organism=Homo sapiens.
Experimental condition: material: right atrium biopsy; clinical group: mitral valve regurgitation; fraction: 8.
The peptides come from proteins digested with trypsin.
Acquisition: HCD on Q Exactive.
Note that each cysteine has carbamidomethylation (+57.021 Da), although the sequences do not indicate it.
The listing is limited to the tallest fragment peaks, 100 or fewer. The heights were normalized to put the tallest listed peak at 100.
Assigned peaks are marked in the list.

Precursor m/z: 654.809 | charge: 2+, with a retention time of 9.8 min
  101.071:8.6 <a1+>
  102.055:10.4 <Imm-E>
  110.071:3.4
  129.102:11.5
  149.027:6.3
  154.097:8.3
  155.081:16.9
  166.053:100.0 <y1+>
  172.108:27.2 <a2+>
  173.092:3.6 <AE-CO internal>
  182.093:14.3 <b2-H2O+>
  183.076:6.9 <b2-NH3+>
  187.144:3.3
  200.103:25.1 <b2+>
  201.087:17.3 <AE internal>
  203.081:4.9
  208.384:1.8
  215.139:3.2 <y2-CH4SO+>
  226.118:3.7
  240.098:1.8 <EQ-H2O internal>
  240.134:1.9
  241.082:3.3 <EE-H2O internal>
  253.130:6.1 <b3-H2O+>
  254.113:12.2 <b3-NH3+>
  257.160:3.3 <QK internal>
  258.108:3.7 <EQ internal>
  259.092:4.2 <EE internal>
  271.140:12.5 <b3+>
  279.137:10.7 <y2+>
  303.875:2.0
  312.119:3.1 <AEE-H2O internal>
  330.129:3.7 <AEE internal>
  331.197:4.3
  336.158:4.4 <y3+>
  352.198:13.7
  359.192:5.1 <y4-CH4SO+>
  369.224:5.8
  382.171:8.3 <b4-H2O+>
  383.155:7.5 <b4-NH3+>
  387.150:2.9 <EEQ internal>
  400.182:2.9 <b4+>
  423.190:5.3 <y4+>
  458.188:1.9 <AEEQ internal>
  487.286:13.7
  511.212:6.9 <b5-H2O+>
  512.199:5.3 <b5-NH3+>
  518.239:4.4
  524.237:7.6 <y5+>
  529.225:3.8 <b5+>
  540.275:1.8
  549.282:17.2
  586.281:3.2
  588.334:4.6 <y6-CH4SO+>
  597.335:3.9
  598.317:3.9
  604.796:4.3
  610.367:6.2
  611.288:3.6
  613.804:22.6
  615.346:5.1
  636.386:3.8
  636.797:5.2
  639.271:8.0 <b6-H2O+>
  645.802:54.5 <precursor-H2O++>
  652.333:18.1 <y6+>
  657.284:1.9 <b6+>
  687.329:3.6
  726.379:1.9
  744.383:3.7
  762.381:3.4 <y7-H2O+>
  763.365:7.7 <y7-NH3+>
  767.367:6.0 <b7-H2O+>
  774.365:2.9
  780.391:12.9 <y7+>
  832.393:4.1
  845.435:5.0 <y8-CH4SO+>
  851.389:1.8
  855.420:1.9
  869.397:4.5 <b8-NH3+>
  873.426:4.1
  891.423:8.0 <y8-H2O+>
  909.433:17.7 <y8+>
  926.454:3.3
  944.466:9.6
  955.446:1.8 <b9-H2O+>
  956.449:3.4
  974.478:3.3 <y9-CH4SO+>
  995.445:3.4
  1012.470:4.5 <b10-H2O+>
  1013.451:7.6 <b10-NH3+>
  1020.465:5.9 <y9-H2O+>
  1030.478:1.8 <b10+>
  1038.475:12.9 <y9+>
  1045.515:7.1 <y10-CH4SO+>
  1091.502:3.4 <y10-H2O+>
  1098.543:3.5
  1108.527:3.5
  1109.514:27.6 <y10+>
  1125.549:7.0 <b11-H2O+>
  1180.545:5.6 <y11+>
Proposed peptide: QAAEEQKTSGIM[+15.9949]
How sure: firm
PTMs: oxidation on M12; Elemental formula: C52H89N15O22S; Share of listed intensity explained: 71%; From protein: Cytochrome c oxidase assembly protein COX14 (COX14, Q96I36); Protein positions: 46-57; Species: Homo sapiens; Neutral mass: 1307.603 Da